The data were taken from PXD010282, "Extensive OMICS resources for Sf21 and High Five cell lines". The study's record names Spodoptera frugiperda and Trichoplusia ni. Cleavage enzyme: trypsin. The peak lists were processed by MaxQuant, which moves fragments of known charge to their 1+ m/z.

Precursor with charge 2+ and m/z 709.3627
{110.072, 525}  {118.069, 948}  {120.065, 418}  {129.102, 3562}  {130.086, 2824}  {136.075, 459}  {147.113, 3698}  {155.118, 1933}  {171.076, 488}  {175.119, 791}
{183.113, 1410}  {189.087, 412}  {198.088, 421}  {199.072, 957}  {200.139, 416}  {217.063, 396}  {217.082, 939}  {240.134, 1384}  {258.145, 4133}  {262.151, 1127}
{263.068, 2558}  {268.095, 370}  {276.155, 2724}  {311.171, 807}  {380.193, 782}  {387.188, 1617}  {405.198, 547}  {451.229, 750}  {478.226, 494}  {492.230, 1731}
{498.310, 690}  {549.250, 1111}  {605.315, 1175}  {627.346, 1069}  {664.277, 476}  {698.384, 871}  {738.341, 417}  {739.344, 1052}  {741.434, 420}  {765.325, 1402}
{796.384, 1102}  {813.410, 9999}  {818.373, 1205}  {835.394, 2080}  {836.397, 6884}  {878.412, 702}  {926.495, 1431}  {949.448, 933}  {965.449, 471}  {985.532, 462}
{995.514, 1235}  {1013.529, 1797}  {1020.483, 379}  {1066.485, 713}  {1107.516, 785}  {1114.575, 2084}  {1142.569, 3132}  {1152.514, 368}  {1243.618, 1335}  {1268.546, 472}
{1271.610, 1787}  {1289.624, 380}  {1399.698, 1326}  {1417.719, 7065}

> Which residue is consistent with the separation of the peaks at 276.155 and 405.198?
The two peaks differ by 129.043; this matches glutamate (E), residue mass 129.043.

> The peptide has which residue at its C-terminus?
That is lysine (K).

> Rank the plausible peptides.
RVLEEADISEEK
How sure: 99%

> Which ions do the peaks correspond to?
ion	m/z
b7	813.410
parent	1417.719
y2-H2O	258.145
y1	147.113
y1-H2O	129.102
b10	1142.569
y1-NH3	130.086
y2	276.155
a10	1114.575
b9	1013.529
b11	1271.610
y4	492.230
y3-H2O	387.188
b8	926.495
a11	1243.618
b9-H2O	995.514
y5	605.315
b7-NH3	796.384
b5	627.346
internal SE-H2O	199.072
internal SE	217.082
b6	698.384
y3	405.198
a9	985.532
internal SE-CO	189.087

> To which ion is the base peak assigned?
You are looking at b7 at m/z 813.410, which corresponds to the first 7 residues (RVLEEAD), charge 1+.

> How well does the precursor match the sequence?
With a calculated m/z of 709.3621, the error comes to +0.9 ppm.

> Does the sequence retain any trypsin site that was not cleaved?
The enzyme failed to cut after R1, giving a count of 1.

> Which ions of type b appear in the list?
b5, b6, b7, b8, b9, b10 and b11.